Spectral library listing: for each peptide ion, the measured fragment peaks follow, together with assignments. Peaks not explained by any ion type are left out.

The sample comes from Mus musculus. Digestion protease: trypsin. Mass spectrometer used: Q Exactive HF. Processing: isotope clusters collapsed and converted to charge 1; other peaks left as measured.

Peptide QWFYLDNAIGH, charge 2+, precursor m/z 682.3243
213.098(100) y2
156.077(56) y1
287.150(51) a2
445.186(36) b3-NH3
298.119(32) b2-NH3
326.182(29) y3
739.374(28) y7
1049.503(22) y9
297.134(18) b2-H2O
315.145(18) b2
201.123(16) int(LD-CO)
902.437(16) y8
626.289(15) y6
229.118(14) int(LD)
511.260(11) y5
1020.457(10) b8-H2O
159.091(9) imm W
343.161(8) int(LDN)
414.199(7) int(LDNA)
444.204(6) b3-H2O
462.212(5) b3
Confidence: confident

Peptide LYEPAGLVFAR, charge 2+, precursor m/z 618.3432
830.488(100) y8
249.159(47) a2
959.532(24) y9
277.154(23) b2
492.293(12) y4
733.435(11) y7
662.397(10) y6
242.150(5) int(AGL)
175.119(5) y1
605.378(3) y5
393.222(3) y3
941.519(2) y9-H2O
298.139(2) int(EPA)
171.113(2) int(GL)
143.118(2) int(GL-CO)
Confidence: confident

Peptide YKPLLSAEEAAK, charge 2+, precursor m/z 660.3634
1028.563(100) y10
292.166(13) b2
818.428(13) y8
705.343(12) y7
211.144(9) int(PL)
183.149(8) int(PL-CO)
931.512(4) y9
275.139(4) b2-NH3
147.113(3) y1
324.228(2) int(PLL)
578.832(2) y11++
505.780(2) y10-H2O++
226.155(1) int(KP)
201.123(1) y2-NH3
651.851(1) prec-NH3++
547.274(1) y5
Confidence: confident

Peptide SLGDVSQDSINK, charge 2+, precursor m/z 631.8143
1062.508(100) y10
173.128(99) a2
791.390(61) y7
201.123(26) b2
890.464(17) y8
373.171(14) b4
228.134(13) int(IN)
261.156(7) y2
444.244(6) y4-NH3
147.113(5) y1
258.145(4) b3
461.272(3) y4
331.125(3) int(SQD)
183.113(3) b2-H2O
200.139(2) int(IN-CO)
187.108(2) int(VS)
Confidence: confident